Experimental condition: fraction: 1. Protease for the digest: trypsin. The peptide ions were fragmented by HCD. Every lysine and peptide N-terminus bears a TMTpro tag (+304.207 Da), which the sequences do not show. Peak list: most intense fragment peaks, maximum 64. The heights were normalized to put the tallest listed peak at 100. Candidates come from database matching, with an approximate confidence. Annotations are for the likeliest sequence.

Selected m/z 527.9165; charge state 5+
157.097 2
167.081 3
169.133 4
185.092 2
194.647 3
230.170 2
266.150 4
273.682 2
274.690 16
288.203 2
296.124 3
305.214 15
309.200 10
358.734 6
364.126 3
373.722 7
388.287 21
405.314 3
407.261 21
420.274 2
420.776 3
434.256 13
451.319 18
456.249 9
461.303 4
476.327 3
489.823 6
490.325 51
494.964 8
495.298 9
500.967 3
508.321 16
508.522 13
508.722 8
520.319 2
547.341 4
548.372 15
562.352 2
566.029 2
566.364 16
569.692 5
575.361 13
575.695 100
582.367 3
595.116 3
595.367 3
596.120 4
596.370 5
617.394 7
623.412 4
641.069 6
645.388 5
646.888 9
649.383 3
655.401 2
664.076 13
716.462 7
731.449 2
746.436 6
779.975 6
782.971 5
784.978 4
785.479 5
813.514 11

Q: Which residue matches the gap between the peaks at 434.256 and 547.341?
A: The separation is 113.085, consistent with leucine or isoleucine (L/I) at residue mass 113.084.

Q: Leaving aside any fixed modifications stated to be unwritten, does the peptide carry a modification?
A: Yes, the peptide is modified: phosphorylation on S10.

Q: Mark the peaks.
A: y1 451.319, y2 548.372, y2++ 274.690, y5++ 456.249, b1 434.256, b2 547.341, b3++ 490.325, b5++ 582.367, b6++ 646.888, b7+++ 575.695, b9+++ 641.069, y3-H3PO4 617.394, y3-H3PO4++ 309.200, y4-H3PO4 716.462, y4-H3PO4++ 358.734, y5-H3PO4 813.514, y5-H3PO4++ 407.261, y6-H3PO4++ 623.412, y8-H3PO4++ 731.449, y9-H3PO4++ 779.975, prec-H3PO4^5 508.321, PS-CO internal 157.097, PS-H2O internal 167.081, PS internal 185.092, PVS(ph) internal 364.126, EK internal 562.352, SEK internal 649.383, KPSE internal 746.436, cleaved tag 305.214, prec-H3PO4^5 iso1 508.522, prec-H3PO4^5 iso2 508.722

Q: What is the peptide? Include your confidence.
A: {"EIKPSEKPVS(ph)PK": 0.99}

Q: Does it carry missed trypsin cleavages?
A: Zero missed sites.

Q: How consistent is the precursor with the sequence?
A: With a calculated m/z of 527.9174, the error comes to -1.6 ppm.

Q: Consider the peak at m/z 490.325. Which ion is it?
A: mz=490.325; ion=b3++; description=the first 3 residues (EIK), charge 2+